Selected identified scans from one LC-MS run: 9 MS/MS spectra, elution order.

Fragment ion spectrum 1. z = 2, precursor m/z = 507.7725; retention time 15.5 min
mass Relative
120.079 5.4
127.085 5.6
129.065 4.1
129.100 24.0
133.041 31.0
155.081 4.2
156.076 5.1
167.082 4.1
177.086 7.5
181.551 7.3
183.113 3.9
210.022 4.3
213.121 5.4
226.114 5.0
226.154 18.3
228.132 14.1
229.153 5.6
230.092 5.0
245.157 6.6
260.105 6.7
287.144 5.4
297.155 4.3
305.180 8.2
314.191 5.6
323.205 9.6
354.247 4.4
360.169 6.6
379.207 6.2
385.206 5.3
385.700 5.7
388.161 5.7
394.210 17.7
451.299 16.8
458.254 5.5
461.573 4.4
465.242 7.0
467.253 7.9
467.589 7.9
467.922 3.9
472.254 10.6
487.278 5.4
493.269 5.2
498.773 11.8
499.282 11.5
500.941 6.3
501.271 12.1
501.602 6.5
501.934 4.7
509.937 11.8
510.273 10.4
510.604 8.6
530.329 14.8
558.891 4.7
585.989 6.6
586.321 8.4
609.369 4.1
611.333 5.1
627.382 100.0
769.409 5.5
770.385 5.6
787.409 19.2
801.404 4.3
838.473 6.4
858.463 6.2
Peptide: AGVC(cam)PPKKSA, 0.99
Calculated monoisotopic mass: 1013.5328 Da
Residues whose order the peaks leave open: P6-K7, S9-A10
Fragment ions: 129.065 (b2), 133.041 (imm. C(cam)), 177.086 (y2), 226.154 (int. PK), 228.132 (b3), 260.105 (int. VC(cam)), 305.180 (y3), 314.191 (y6(2+)), 323.205 (int. PPK), 354.247 (int. PKK), 360.169 (a4), 385.206 (y7-H2O(2+)), 385.700 (y7-NH3(2+)), 388.161 (b4), 394.210 (y7(2+)), 451.299 (int. PPKK), 472.254 (y9(2+)), 498.773 (precursor-H2O(2+)), 530.329 (y5), 609.369 (y6-H2O), 627.382 (y6), 769.409 (y7-H2O), 770.385 (y7-NH3), 787.409 (y7), 838.473 (b8)

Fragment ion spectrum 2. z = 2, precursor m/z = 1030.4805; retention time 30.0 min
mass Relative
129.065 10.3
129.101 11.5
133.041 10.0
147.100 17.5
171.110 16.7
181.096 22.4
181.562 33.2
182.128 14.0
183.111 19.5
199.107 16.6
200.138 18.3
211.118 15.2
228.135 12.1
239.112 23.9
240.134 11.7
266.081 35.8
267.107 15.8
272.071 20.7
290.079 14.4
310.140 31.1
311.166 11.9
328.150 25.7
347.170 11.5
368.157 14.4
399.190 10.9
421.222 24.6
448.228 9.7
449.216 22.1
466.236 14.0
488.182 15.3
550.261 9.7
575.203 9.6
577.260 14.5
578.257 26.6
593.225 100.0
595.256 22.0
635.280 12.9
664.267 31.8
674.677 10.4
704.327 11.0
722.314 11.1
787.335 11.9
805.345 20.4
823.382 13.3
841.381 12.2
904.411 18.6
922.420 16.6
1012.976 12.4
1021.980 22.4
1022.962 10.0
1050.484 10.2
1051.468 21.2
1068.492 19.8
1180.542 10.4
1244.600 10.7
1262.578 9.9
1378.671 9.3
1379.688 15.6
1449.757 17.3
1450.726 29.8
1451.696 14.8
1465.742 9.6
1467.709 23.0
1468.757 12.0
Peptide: QVTHEGSTVEKTVAPTEC(cam)S, 0.90
Calculated monoisotopic mass: 2058.9528 Da
Residues whose order the peaks leave open: Q1-V2, T3-H4, E5-E10, K11-V13, P15-E17, C18-S19
Fragment ions: 133.041 (imm. C(cam)), 181.096 (int. PT-H2O), 199.107 (int. PT), 200.138 (a2), 211.118 (int. TH-CO), 228.135 (b2), 239.112 (int. TH), 266.081 (y2), 267.107 (int. HE), 272.071 (int. EC(cam)-H2O), 290.079 (int. EC(cam)), 310.140 (int. PTE-H2O), 311.166 (b3-H2O), 328.150 (int. PTE), 368.157 (int. THE), 399.190 (int. APTE), 448.228 (b4-H2O), 449.216 (b4-NH3), 466.236 (b4), 488.182 (int. PTEC(cam)), 575.203 (y5-H2O), 578.257 (b5-NH3), 593.225 (y5), 635.280 (b6-NH3), 664.267 (y6), 722.314 (b7-NH3), 922.420 (b9-NH3), 1021.980 (precursor-NH3(2+)), 1050.484 (b10-H2O), 1051.468 (b10-NH3), 1068.492 (b10), 1378.671 (b13-H2O), 1379.688 (b13-NH3), 1449.757 (b14-H2O), 1450.726 (b14-NH3)

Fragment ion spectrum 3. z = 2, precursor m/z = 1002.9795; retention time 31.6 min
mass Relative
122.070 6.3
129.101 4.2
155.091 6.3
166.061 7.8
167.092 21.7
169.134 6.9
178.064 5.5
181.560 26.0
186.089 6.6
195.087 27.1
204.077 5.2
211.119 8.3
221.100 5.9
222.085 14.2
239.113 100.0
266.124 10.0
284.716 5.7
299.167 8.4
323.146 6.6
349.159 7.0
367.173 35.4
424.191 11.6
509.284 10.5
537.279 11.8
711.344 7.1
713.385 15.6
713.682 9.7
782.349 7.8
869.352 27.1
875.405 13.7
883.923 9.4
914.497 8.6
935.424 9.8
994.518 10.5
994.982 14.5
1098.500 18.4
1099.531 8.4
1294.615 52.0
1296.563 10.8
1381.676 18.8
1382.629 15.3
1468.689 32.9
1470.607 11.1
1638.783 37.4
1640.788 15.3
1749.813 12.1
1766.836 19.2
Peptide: THQGLSSPVTKSFNRGEC(cam), 0.90
Calculated monoisotopic mass: 2003.9483 Da
Residues whose order the peaks leave open: T1-H2, P8-V9, T10-K11, S12-C18
Fragment ions: 186.089 (int. QG), 211.119 (a2), 221.100 (b2-H2O), 239.113 (b2), 266.124 (int. HQ), 323.146 (int. HQG), 349.159 (b3-H2O), 367.173 (b3), 424.191 (b4), 509.284 (a5), 537.279 (b5), 711.344 (b7), 869.352 (y7), 875.405 (y16-NH3(2+)), 883.923 (y16(2+)), 1098.500 (y9), 1294.615 (y11), 1468.689 (y13), 1638.783 (y15), 1749.813 (y16-NH3), 1766.836 (y16)

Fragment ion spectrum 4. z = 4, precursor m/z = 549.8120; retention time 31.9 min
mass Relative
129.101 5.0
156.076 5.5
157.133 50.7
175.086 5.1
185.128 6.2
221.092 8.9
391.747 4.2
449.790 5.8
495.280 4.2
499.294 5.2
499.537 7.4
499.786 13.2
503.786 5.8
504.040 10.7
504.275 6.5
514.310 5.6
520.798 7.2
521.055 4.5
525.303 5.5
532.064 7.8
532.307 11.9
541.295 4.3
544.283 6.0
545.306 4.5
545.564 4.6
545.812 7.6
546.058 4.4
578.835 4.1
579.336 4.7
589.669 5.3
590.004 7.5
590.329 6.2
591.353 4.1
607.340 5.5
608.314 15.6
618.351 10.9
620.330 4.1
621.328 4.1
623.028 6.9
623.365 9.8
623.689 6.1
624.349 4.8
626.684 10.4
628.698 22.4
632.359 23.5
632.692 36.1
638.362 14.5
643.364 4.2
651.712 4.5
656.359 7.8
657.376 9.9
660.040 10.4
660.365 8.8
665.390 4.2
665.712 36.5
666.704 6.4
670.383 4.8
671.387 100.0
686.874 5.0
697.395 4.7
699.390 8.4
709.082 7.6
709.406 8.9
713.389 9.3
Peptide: AIQNLRKSEEEVAARRARV, 0.90
Calculated monoisotopic mass: 2195.2247 Da
Residues whose order the peaks leave open: N4-K7, A13-V19
Fragment ions: 157.133 (a2), 185.128 (b2), 391.747 (y7-NH3(2+)), 449.790 (y8(2+)), 503.786 (y17(4+)), 504.040 (y17(4+) M+1), 514.310 (y9(2+)), 520.798 (b9(2+)), 545.306 (precursor-H2O(4+)), 545.564 (precursor-NH3(4+)), 545.812 (precursor-NH3(4+) M+1), 546.058 (precursor-NH3(4+) M+2), 578.835 (y10(2+)), 579.336 (y10(2+) M+1), 628.698 (y16(3+)), 643.364 (y11(2+)), 671.387 (y17(3+)), 686.874 (y12(2+)), 699.390 (b12(2+)), 709.082 (y18(3+))

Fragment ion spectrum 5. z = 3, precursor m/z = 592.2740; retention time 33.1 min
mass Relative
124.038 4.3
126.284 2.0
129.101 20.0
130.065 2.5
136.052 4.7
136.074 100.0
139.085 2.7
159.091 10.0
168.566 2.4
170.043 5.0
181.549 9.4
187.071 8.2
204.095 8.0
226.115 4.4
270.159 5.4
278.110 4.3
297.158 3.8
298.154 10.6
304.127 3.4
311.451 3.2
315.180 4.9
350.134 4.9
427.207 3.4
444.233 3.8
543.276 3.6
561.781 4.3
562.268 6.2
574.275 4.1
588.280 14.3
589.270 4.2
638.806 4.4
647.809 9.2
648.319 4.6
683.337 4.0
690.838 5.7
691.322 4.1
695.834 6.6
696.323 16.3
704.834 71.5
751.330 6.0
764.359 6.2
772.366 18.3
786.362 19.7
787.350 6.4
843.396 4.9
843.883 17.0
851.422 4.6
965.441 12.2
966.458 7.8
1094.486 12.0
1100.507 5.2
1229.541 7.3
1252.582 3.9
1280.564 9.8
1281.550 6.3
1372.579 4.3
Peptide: KWESGYNTRATNYNA, 0.99
Calculated monoisotopic mass: 1773.8071 Da
Residues whose order the peaks leave open: K1-W2, E3-G5, N7-R9, A10-T11
Fragment ions: 136.074 (imm. Y), 159.091 (imm. W), 187.071 (y2-NH3), 204.095 (y2), 278.110 (int. YN), 298.154 (b2-NH3), 315.180 (b2), 350.134 (y3-NH3), 561.781 (b9(2+)), 588.280 (b5), 638.806 (b11-H2O(2+)), 647.809 (b11(2+)), 695.834 (b12-H2O(2+)), 696.323 (b12-NH3(2+)), 704.834 (b12(2+)), 751.330 (b6), 786.362 (b13(2+)), 843.396 (b14(2+))

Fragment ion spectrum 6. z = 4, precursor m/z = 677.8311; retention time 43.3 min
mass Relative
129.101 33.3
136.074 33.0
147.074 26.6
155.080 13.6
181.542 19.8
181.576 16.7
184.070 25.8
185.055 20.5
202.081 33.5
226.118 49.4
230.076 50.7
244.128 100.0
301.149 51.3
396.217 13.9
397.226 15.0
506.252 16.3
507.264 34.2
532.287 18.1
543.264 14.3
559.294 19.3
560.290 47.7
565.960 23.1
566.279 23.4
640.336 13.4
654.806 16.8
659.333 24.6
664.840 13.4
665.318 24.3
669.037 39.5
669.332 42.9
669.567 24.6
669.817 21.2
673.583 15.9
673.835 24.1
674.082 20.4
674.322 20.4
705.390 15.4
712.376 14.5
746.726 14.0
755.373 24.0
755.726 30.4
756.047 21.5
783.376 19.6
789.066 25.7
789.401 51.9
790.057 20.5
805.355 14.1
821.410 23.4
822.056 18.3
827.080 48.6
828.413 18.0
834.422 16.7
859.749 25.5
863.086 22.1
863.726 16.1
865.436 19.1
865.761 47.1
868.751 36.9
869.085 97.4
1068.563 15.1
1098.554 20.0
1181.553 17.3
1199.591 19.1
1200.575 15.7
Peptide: NDNTEC(cam)LARLHGKTTYEKYLGPQ, 0.99
Calculated monoisotopic mass: 2707.3024 Da
Residues whose order the peaks leave open: N1-D2, T4-E5, C6-K13, T15-E17, K18-L20
Fragment ions: 136.074 (imm. Y), 147.074 (y1), 202.081 (a2), 226.118 (y2-H2O), 230.076 (b2), 244.128 (y2), 301.149 (y3), 705.390 (y6), 712.376 (y18(3+)), 789.066 (y20(3+)), 789.401 (y20(3+) M+1), 827.080 (y21(3+)), 1098.554 (y9), 1199.591 (y10)

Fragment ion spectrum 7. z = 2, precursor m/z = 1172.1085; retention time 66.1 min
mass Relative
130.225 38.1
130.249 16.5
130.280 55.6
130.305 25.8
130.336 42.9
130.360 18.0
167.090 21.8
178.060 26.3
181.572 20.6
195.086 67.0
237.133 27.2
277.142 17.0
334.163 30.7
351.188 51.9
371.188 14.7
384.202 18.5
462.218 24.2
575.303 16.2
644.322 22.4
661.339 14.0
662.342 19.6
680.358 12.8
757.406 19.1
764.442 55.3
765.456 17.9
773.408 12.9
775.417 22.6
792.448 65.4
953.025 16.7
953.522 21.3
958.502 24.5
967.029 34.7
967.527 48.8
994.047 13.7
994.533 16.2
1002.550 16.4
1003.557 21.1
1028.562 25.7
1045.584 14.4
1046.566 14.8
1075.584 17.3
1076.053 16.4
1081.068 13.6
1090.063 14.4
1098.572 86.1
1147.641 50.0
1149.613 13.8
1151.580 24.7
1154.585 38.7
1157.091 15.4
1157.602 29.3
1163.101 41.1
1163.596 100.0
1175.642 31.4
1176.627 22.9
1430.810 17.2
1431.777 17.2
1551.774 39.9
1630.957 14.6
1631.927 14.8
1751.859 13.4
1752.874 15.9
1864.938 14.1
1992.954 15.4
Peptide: GHRQLSLPRFPSVSLQEASSF, 0.90
Calculated monoisotopic mass: 2342.2131 Da
Residues whose order the peaks leave open: G1-H2, Q4-L7, P8-R9, P11-E17, S19-F21
Fragment ions: 167.090 (a2), 195.086 (b2), 334.163 (b3-NH3), 351.188 (b3), 462.218 (b4-NH3), 575.303 (b5-NH3), 662.342 (b6-NH3), 680.358 (b12-NH3(2+)), 773.408 (b14-NH3(2+)), 775.417 (b7-NH3), 792.448 (b7), 958.502 (b17-NH3(2+)), 967.029 (b17(2+)), 967.527 (b17(2+) M+1), 994.047 (b18-NH3(2+)), 1002.550 (b18(2+)), 1028.562 (b9-NH3), 1045.584 (b9), 1081.068 (b20-NH3(2+)), 1151.580 (y11), 1163.101 (precursor-H2O(2+)), 1163.596 (precursor-NH3(2+)), 1175.642 (b10-NH3), 1551.774 (y14)

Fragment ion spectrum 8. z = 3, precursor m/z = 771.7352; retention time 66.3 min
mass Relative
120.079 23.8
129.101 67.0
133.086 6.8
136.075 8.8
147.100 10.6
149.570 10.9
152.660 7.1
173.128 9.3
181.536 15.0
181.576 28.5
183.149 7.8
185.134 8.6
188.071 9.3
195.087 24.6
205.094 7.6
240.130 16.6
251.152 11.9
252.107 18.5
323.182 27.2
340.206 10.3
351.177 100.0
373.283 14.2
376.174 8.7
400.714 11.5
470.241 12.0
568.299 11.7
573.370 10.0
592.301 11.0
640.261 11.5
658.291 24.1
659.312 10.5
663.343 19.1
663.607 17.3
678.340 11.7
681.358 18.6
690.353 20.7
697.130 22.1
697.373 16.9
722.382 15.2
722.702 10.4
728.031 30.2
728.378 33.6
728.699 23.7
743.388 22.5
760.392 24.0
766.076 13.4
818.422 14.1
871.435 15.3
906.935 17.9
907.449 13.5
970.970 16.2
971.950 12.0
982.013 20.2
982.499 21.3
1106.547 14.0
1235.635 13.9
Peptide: HGGVPGGKQFIENGSEFAQKLL, 0.90
Calculated monoisotopic mass: 2312.1913 Da
Residues whose order the peaks leave open: H1-G2, P5-Q9, F10-I11, E12-F17, K20-L22
Fragment ions: 120.079 (imm. F), 195.087 (b2), 252.107 (b3), 323.182 (a4), 351.177 (b4), 373.283 (y3), 400.714 (b9-H2O(2+)), 766.076 (precursor-NH3(3+)), 818.422 (b9), 871.435 (b17(2+)), 906.935 (b18(2+)), 970.970 (b19(2+)), 982.013 (y18(2+)), 1235.635 (y11)

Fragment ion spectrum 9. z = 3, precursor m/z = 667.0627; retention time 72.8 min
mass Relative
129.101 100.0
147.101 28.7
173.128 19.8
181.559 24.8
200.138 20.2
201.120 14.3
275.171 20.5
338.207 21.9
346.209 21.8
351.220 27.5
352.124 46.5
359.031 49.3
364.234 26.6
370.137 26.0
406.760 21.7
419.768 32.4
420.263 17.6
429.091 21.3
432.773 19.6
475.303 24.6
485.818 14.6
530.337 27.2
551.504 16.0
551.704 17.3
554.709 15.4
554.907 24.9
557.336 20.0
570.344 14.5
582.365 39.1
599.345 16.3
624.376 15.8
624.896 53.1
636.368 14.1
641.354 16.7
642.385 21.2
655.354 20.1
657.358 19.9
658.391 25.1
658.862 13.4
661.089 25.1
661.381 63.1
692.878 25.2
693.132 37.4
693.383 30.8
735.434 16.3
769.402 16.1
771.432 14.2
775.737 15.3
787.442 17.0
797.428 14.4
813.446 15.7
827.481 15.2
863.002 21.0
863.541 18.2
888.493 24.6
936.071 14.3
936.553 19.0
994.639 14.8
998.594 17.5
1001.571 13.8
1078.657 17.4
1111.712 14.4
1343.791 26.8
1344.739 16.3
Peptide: KSIVEKSILLTEQALAKAG, 0.90
Calculated monoisotopic mass: 1998.1725 Da
Residues whose order the peaks leave open: K1-E5, K6-L9, A14-L15, K17-G19
Fragment ions: 275.171 (y3), 346.209 (y4), 530.337 (y6), 557.336 (b5), 641.354 (y7-NH3), 658.391 (y7), 661.381 (precursor-NH3(3+)), 735.434 (b13(2+)), 787.442 (y8), 827.481 (b15(2+)), 863.002 (b16(2+)), 888.493 (y9), 1001.571 (y10), 1111.712 (b10)

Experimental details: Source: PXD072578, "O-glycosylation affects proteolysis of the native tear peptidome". The biological material was derived from Homo sapiens. Endogenous (native) tear fluid peptides were profiled to characterise circulating O-glycopeptides and how O-glycan proximity affects proteolytic cleavage. Tear fluid from two individual donors and one pooled sample was analysed label-free without enzymatic digestion. Tear proteins reduced (DTT) and alkylated (IAA), passed through 10 kDa filter; filtrate peptides desalted on Strata-X SPE; nanoLC on Ultimate3000 with Orbitrap Eclipse, HCD-product-dependent ETD/EThcD; Byonic search. A protease was not used on the sample before the peptides were measured. Fragmentation: HCD; instrument: Orbitrap Eclipse.